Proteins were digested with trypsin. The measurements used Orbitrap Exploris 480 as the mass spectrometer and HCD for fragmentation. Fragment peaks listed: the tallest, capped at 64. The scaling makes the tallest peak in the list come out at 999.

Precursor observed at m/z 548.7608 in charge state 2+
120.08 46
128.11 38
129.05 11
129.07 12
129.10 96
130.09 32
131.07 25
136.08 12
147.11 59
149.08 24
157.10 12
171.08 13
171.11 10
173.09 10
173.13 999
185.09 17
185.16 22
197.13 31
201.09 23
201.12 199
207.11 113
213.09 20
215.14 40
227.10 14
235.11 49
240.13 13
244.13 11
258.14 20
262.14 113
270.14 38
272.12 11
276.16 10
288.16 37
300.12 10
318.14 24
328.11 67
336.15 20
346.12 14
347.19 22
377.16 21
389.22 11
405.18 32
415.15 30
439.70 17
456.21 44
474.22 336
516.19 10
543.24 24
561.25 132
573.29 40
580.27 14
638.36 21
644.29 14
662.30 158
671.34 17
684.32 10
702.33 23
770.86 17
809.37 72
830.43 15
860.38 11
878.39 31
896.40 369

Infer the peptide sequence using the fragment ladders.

Precursor (2+) at m/z 548.7608: neutral mass 1095.507 Da.

We read the y series from the C-terminus, starting from water plus a proton (19.018):
y1 147.11: +128.09 = K
y2 262.14: +115.03 = D
y3 377.16: +115.02 = D
y4 474.22: +97.06 = P
y5 561.25: +87.03 = S
y6 662.30: +101.05 = T
y7 809.37: +147.07 = F
y8 896.40: +87.03 = S
MH+ - last y ion: 200.11 = a gap that fits L/I + S, or T + V (order open)

Reading from the N-terminal end, the b series starts at a proton (1.007):
b2 201.12: +200.11 = a gap that fits L/I + S, or T + V (order open)
b3 288.16: +87.04 = S

So far the sequence reads {200.11}SFTSPDDK, with masses in place of the unread parts.

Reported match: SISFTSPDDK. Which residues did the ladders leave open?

- SI: calculated 200.116, observed 200.11
The peptide's calculated mass is 1095.508 Da.

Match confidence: high, 99%
Peak annotations: 147.11 (y1) | 262.14 (y2) | 377.16 (y3) | 474.22 (y4) | 561.25 (y5) | 662.30 (y6) | 809.37 (y7) | 896.40 (y8) | 201.12 (b2) | 288.16 (b3) | 129.10 (y1-H2O) | 130.09 (y1-NH3) | 244.13 (y2-H2O) | 456.21 (y4-H2O) | 543.24 (y5-H2O) | 272.12 (y5-H2O++) | 644.29 (y6-H2O) | 878.39 (y8-H2O) | 439.70 (y8-H2O++) | 270.14 (b3-H2O) | 173.13 (a2) | 157.10 (int(SP-CO)) | 185.09 (int(SP)) | 207.11 (int(SF-CO)) | 213.09 (int(PD)) | 235.11 (int(SF)) | 300.12 (int(SPD)) | 318.14 (int(SFT-H2O)) | 328.11 (int(PDD)) | 336.15 (int(SFT)) | 415.15 (int(SPDD)) | 120.08 (imm. F)